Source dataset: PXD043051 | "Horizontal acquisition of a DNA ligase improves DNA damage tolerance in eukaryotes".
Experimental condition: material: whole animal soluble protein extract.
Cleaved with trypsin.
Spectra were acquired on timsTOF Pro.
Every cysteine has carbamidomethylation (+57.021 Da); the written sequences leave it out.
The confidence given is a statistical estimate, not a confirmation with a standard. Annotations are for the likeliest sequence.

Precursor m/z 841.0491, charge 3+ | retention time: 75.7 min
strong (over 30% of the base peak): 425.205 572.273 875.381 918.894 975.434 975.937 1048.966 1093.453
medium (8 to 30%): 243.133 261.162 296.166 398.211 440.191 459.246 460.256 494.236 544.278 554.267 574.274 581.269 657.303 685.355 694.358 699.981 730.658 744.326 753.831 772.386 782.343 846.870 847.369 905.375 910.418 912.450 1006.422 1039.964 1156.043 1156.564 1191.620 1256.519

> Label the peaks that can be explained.
459.246 -> y_3 +HFR | 574.274 -> y_4 +D | 905.375 -> y_7 +TDD | 1006.422 -> y_8 +T | 1093.453 -> y_9 +S | 1256.519 -> y_10 +Y | 753.831 -> y_12^2 +HI | 782.343 -> y_13^2 +G | 846.870 -> y_14^2 +E | 875.381 -> y_15^2 +G | 918.894 -> y_16^2 +S | 975.434 -> y_17^2 +L | 1048.966 -> y_18^2 +F | 425.205 -> b_4 | 572.273 -> b_5 +F | 685.355 -> b_6 +L | 772.386 -> b_7 +S | 1039.964 -> y_18-H2O^2 | 554.267 -> b_5-H2O | 544.278 -> a_5 | 243.133 -> internal-LE | 261.162 -> internal-FL | 847.369 -> y_14^2+i | 975.937 -> y_17^2+i

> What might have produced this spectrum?
(-17.03)-QALEFLSGEGHIYSTTDDDHFR
Certainty: firm, 99%

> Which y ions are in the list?
y3, y4, y7, y8, y9, y10, y12, y13, y14, y15, y16, y17 and y18.

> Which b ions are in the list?
b4, b5, b6 and b7.

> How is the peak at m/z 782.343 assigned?
The signal at m/z 782.343 corresponds to y_13^2, namely the last 13 residues (GHIYSTTDDDHFR), charge 2+.

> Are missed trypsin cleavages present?
No site was missed.